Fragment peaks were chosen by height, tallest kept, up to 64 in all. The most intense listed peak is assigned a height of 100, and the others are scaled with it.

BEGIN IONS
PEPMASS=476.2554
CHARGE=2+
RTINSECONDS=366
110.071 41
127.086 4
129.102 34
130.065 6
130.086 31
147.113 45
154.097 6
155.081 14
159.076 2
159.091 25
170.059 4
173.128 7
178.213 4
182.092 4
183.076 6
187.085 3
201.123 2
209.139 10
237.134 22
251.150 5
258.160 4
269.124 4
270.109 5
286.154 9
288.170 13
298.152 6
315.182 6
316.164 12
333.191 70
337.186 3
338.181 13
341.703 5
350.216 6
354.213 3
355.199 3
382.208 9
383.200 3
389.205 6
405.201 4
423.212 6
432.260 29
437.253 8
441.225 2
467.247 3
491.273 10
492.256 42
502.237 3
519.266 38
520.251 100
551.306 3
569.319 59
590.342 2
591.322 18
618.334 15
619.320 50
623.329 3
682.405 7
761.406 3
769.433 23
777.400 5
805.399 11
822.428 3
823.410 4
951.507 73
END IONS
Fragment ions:
m/z 110.071: imm. H
m/z 129.102: y_1-H2O
m/z 130.086: y_1-NH3
m/z 147.113: y_1
m/z 155.081: a_2
m/z 159.076: internal AS
m/z 159.091: imm. W
m/z 173.128: internal SL-CO
m/z 183.076: b_2
m/z 201.123: internal SL
m/z 209.139: internal HV-CO
m/z 237.134: internal HV
m/z 251.150: internal LH
m/z 258.160: internal VW-CO
m/z 270.109: b_3
m/z 286.154: internal VW
m/z 315.182: y_2-H2O
m/z 316.164: y_2-NH3
m/z 333.191: y_2
m/z 338.181: internal SLH
m/z 341.703: y_5^2+
m/z 350.216: internal LHV
m/z 423.212: internal HVW
m/z 432.260: y_3
m/z 437.253: internal SLHV
m/z 467.247: p-H2O^2+
m/z 492.256: a_5
m/z 502.237: b_5-H2O
m/z 520.251: b_5
m/z 551.306: y_4-H2O
m/z 569.319: y_4
m/z 591.322: a_6
m/z 619.320: b_6
m/z 682.405: y_5
m/z 769.433: y_6
m/z 777.400: a_7
m/z 805.399: b_7
m/z 951.507: p
Sequences that fit:
1. [-17.0265]-QASLHVWK, 0.99
Mods: cyclisation to pyroglutamate on the N-terminus; Elemental formula: C45H66N12O11; Backbone bonds with an ion: 6 of 7; Precursor neutral mass: 950.496 Da

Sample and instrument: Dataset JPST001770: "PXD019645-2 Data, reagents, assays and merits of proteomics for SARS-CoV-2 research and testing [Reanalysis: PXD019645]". The study provides deep-scale proteomes of cell lines used in SARS-CoV-2 research (Calu-3, Caco-2, ACE2-transfected A549 and Vero E6) and follows proteome changes in Vero E6 cells on viral infection. It also builds spectral libraries for DIA and PRM assays of SARS-CoV-2 proteins. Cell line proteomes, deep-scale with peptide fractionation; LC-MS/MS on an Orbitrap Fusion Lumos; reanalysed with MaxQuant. Digest: trypsin. MS instrument: Orbitrap Fusion Lumos.